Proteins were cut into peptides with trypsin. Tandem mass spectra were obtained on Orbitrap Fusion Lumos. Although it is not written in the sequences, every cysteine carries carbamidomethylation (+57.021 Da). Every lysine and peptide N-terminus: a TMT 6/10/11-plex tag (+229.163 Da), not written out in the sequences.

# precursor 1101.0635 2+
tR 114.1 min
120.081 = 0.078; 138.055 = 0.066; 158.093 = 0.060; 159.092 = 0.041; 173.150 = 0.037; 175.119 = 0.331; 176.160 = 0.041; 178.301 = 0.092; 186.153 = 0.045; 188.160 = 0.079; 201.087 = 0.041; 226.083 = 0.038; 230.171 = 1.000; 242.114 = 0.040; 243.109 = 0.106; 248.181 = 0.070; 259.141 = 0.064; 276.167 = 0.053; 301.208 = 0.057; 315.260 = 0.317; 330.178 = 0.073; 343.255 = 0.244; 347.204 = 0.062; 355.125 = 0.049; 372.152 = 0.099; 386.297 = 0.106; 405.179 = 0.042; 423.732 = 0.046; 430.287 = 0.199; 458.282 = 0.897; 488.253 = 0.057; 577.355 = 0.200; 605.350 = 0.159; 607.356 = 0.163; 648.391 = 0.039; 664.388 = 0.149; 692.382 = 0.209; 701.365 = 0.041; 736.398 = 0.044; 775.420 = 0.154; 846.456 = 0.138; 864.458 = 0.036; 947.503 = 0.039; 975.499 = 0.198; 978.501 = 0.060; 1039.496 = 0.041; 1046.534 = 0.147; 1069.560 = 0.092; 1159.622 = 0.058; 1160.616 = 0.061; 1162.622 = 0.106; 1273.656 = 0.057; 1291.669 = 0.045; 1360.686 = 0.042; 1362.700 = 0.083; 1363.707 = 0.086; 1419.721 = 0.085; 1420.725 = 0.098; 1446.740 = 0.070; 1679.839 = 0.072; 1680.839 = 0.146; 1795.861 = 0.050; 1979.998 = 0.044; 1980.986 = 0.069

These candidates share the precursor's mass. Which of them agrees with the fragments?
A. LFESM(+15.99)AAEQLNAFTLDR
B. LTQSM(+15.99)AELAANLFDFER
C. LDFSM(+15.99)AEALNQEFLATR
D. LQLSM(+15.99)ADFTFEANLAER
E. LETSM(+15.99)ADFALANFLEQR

C
Totals of matched b and y ions: 2 for A, 2 for B, 15 for C, 2 for D and 3 for E.

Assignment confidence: 99%
Annotation:
* 175.119 = y1
* 276.167 = y2
* 347.204 = y3
* 607.356 = y5
* 736.398 = y6
* 864.458 = y7
* 978.501 = y8
* 1162.622 = y10
* 1291.669 = y11
* 1362.700 = y12
* 343.255 = b1
* 458.282 = b2
* 605.350 = b3
* 692.382 = b4
* 1039.496 = b7
* 158.093 = y1-NH3
* 259.141 = y2-NH3
* 330.178 = y3-NH3
* 1273.656 = y11-H2O
* 1679.839 = y15-CH4SO
* 775.420 = b5-CH4SO
* 846.456 = b6-CH4SO
* 975.499 = b7-CH4SO
* 1046.534 = b8-CH4SO
* 1159.622 = b9-CH4SO
* 315.260 = a1
* 430.287 = a2
* 577.355 = a3
* 664.388 = a4
* 201.087 = internal AE
* 243.109 = internal NQ
* 372.152 = internal NQE
* 405.179 = internal QEF
* 120.081 = immonium F
* 230.171 = tag ion
* 1160.616 = b9-CH4SO 13C
* 1363.707 = y12 13C